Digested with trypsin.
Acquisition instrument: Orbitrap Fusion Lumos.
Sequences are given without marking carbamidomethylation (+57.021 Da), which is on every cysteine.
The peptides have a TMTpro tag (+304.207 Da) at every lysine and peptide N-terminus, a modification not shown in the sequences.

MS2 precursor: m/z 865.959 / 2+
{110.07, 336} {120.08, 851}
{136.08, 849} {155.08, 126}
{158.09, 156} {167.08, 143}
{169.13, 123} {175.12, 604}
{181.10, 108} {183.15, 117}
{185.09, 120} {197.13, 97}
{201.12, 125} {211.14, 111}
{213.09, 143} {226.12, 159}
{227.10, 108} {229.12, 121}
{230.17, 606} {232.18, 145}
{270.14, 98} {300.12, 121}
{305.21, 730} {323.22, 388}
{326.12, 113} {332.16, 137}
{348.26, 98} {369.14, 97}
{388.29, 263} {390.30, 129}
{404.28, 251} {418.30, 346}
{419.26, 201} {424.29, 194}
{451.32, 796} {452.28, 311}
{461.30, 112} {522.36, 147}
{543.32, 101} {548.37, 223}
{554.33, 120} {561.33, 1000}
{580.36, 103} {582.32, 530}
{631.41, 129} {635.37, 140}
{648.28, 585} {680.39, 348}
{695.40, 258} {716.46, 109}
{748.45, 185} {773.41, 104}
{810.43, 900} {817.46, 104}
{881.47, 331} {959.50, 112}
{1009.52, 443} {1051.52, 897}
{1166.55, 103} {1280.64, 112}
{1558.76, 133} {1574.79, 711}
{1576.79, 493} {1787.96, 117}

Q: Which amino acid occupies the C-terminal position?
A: Arginine, symbol R.

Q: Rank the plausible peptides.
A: FIDMFPDSSLVR
Conf.: secure, 99%

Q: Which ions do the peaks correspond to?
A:
- y(5), 561.33
- y(9), 1051.52
- Imm-F, 120.08
- tag ion, 305.21
- y(1), 175.12
- b(3), 680.39
- b(1), 452.28
- a(1), 424.29
- y(1)-NH3, 158.09
- internal-PDS, 300.12
- y(7), 773.41
- y(10), 1166.55
- y(5)-H2O, 543.32

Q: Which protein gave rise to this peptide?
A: ATP-dependent RNA helicase SUPV3L1, mitochondrial (Supv3l1, Q80YD1), residues 645 to 656.